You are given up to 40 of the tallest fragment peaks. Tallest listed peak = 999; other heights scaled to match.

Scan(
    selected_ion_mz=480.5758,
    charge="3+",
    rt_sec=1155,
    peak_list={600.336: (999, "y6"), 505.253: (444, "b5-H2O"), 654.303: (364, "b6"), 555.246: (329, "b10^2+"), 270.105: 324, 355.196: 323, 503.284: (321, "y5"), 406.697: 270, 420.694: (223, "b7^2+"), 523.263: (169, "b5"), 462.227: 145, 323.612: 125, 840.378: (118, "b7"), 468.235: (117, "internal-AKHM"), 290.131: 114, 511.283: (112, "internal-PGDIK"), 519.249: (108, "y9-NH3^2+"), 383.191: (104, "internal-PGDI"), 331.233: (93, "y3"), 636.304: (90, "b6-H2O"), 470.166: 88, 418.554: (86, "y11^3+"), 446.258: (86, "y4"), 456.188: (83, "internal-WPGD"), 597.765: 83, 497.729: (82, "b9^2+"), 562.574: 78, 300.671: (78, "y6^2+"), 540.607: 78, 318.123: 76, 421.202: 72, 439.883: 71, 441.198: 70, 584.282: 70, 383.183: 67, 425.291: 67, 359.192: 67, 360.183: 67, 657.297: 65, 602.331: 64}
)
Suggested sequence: DAAKHMWPGDIKA
Probability correct: 0.99
Calculated monoisotopic mass: 1438.7027 Da
Error: +2.0 ppm
Share of listed intensity explained: 63%
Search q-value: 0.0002
Neutral mass: 1438.706 Da
Stretches of unproven order: D1-A2, A3-H5, I11-A13

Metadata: Species: Mus musculus. There was no protease digestion in this experiment. Spectra were acquired on timsTOF HT.